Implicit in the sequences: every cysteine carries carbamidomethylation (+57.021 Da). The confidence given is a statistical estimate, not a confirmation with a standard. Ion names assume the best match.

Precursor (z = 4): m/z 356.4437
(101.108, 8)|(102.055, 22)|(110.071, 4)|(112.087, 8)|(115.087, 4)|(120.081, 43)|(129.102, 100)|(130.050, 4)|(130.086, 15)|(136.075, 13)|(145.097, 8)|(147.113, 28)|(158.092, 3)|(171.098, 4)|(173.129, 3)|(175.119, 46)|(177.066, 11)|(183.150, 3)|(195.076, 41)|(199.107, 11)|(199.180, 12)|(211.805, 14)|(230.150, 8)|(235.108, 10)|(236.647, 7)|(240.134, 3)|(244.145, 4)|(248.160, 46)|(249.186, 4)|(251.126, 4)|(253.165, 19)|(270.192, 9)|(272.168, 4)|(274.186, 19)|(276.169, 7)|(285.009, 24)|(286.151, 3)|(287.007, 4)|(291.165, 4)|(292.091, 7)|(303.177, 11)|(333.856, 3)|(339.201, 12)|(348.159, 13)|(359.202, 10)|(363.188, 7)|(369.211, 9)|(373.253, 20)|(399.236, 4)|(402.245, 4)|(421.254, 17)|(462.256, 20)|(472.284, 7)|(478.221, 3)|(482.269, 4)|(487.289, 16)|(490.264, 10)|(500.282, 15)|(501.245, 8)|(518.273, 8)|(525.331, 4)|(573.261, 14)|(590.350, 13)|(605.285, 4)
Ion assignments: y1 147.11 | y2 248.16 | y3 363.19 | y4 462.26 | y5 590.35 | y6^2 369.21 | b2 270.19 | b3 399.24 | b4 500.28 | y1-18 129.10 | y1-17 130.09 | y2-18 230.15 | b2-17 253.17 | b4-18 482.27 | a4 472.28 | internal DFKV 490.26 | immonium K 101.11 | immonium E 102.06 | immonium R-17 112.09 | immonium F 120.08
Assignment: IRETADFKVDTK - 99%
Molecular formula: C62H103N17O21
Calculated monoisotopic mass: 1421.7514 Da
Explained intensity: 48%
Bond coverage: 9 of 11
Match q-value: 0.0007
Taxon: Mus musculus
Measured neutral mass: 1421.746 Da

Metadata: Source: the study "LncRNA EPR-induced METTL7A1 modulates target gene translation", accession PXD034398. Origin (species): Mus musculus. The study examines how the lncRNA EPR induces Mettl7a1 in mouse mammary gland cells and what METTL7A1 does in the cytoplasm. Mass spectrometry identified proteins co-purifying with FLAG-tagged METTL7A1 in NMuMG cells compared with mock cells, pointing to translation initiation factors and RNA-binding proteins. Anti-FLAG immunoaffinity purification from lysates of NMuMG cells stably expressing FLAG-METTL7A1 or empty vector; proteins analysed by LC-MS/MS on a Q Exactive. enzyme=trypsin. The data come from Q Exactive.